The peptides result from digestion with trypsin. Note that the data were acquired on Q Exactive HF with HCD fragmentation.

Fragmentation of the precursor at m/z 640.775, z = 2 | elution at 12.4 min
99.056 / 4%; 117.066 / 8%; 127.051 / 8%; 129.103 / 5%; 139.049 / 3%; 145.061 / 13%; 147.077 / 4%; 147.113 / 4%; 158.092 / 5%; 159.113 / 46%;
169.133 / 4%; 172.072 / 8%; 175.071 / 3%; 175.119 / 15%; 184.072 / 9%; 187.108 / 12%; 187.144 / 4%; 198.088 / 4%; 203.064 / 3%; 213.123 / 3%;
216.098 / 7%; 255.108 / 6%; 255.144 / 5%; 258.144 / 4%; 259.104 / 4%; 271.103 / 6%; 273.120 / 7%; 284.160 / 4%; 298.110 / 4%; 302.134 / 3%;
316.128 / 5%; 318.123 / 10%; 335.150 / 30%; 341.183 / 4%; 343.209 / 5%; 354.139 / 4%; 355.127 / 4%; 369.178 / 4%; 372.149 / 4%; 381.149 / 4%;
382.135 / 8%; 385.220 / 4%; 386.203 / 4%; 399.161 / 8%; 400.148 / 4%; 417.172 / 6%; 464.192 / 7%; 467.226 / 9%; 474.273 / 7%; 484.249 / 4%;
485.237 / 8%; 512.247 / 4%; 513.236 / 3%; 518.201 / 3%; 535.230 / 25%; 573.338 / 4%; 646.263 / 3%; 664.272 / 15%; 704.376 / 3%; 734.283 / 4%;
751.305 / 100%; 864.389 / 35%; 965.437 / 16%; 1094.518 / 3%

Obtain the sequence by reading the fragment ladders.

The neutral mass calculated from the precursor m/z 640.775 and charge 2+ is 1279.535 Da.

In the y series, reading runs from the C-terminus and begins at water plus a proton (19.018):
y1 175.119: +156.101 = R
y2 335.150: +160.031 = C(+57.02)
y3 464.192: +129.042 = E
y4 535.230: +71.038 = A
y5 664.272: +129.042 = E
y6 751.305: +87.033 = S
y7 864.389: +113.084 = L/I
y8 965.437: +101.048 = T
Remainder from the last y ion to MH+: 315.11 = a gap consistent with E + W

Reading from the N-terminal end, the b series starts at a proton (1.007):
b2 145.061: +144.054 = a gap consistent with G + S
b4 316.128: +171.067 = a gap consistent with G + N
b5 417.172: +101.044 = T

Reading, N- to C-terminus: (144.054 Da)(171.067 Da)TLSEAEC(cam)R (unresolved stretches are given as masses). Mass does not tell L from I, so L stands for either.

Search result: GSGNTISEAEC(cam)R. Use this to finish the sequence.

144.054 Da is GS, whose residues add up to 144.053.
171.067 Da is GN, whose residues add up to 171.064.
Peptide mass: 1279.546 Da (calculated).

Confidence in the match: 99%
Fragment matches: 117.066 a2+, 127.051 b2-H2O+, 145.061 b2+, 158.092 y1-NH3+, 172.072 int. GN, 175.119 y1+, 184.072 b3-H2O+, 198.088 int. NT-H2O, 216.098 int. NT, 255.108 int. GNT-H2O, 259.104 int. SGN, 273.120 int. GNT, 316.128 b4+, 318.123 y2-NH3+, 335.150 y2+, 386.203 int. GNTI, 399.161 b5-H2O+, 400.148 b5-NH3+, 417.172 b5+, 464.192 y3+, 512.247 b6-H2O+, 513.236 b6-NH3+, 518.201 y4-NH3+, 535.230 y4+, 646.263 y5-H2O+, 664.272 y5+, 734.283 y6-NH3+, 751.305 y6+, 864.389 y7+, 965.437 y8+